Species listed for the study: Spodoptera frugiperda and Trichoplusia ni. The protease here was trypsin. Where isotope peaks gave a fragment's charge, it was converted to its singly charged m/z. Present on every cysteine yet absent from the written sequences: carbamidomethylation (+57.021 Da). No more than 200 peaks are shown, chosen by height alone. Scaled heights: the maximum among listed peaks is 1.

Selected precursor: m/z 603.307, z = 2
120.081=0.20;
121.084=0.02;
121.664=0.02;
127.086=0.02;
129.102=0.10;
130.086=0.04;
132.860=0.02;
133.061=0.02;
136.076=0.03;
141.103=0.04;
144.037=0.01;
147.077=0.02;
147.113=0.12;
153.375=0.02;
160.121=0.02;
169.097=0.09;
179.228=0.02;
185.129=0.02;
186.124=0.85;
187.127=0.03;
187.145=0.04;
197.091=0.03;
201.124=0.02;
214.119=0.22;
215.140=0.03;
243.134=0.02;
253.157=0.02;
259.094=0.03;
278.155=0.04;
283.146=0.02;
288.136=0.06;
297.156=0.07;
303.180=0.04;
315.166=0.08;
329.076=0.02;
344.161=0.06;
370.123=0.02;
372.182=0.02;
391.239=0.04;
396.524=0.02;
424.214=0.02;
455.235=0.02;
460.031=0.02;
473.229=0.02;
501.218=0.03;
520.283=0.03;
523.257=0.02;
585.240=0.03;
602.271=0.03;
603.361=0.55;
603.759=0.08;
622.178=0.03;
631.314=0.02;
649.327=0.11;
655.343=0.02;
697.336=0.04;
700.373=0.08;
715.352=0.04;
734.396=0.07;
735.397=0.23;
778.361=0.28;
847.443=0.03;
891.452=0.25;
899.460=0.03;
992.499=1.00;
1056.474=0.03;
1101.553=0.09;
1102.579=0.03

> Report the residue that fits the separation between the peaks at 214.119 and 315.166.
The two peaks differ by 101.047; this matches threonine (T), residue mass 101.048.

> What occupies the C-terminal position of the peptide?
Lysine [K].

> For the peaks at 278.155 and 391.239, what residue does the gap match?
Gap 113.084: leucine or isoleucine (L/I), residue mass 113.084.

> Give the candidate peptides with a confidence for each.
NVTLEEELMK
How sure: 99%

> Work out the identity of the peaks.
y(1) (147.113); y(2) (278.155); y(3) (391.239); y(4) (520.283); y(5) (649.327); y(6) (778.361); y(7) (891.452); y(8) (992.499); b(2) (214.119); b(3) (315.166); y(1)-H2O (129.102); y(1)-NH3 (130.086); y(5)-H2O (631.314); b(2)-NH3 (197.091); b(3)-H2O (297.156); a(2) (186.124); TL-CO internal (187.145); VT internal (201.124); TL internal (215.140); LE internal (243.134); EE internal (259.094); TLEE internal (473.229); LEEE internal (501.218); a(2) 13C (187.127)

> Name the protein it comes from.
LOW QUALITY PROTEIN: testis-expressed protein 2-like (LOC113492028, A0A7E5V9Z7, Trichoplusia ni), residues 966 to 975.

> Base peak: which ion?
m/z 992.499: y(8), the last 8 residues (TLEEELMK), charge 1+.